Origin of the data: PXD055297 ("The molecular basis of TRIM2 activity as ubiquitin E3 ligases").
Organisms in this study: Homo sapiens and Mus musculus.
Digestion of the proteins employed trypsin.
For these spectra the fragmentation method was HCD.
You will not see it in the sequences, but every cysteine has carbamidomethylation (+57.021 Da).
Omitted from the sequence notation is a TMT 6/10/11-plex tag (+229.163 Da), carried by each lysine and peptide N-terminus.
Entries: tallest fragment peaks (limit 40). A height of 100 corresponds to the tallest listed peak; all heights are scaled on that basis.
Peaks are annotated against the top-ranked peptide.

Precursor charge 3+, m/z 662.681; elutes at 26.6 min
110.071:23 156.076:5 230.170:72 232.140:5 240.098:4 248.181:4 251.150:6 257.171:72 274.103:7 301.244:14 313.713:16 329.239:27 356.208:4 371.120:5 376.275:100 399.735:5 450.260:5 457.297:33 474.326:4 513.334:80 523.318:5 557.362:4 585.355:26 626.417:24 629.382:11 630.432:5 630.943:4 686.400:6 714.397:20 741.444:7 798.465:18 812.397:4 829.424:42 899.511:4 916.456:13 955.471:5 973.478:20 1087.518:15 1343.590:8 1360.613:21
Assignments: 110.071 = imm H | 230.170 = tag ion | 251.150 = IH internal | 257.171 = y2(2+) | 274.103 = TGD internal | 301.244 = a1 | 313.713 = y3(2+) | 329.239 = b1 | 376.275 = y1 | 399.735 = y5(2+) | 450.260 = y6(2+) | 457.297 = b2 | 513.334 = y2 | 557.362 = a3 | 585.355 = b3 | 626.417 = y3 | 686.400 = a4 | 714.397 = b4 | 741.444 = y4 | 798.465 = y5 | 812.397 = b5-17 | 829.424 = b5 | 899.511 = y6 | 916.456 = b6 | 955.471 = b7-18 | 973.478 = b7 | 1087.518 = b8 | 1343.590 = b11-17 | 1360.613 = b11
Best candidate: VQQEDSGNTGDIHK 0.99
Mods: only the fixed ones
Calculated mass: 1985.0220 Da
Matched intensity: 93%
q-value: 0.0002
From protein: Protein TASOR (Tasor, Q69ZR9)
Neutral mass: 1985.021 Da
Order not shown by the fragments: none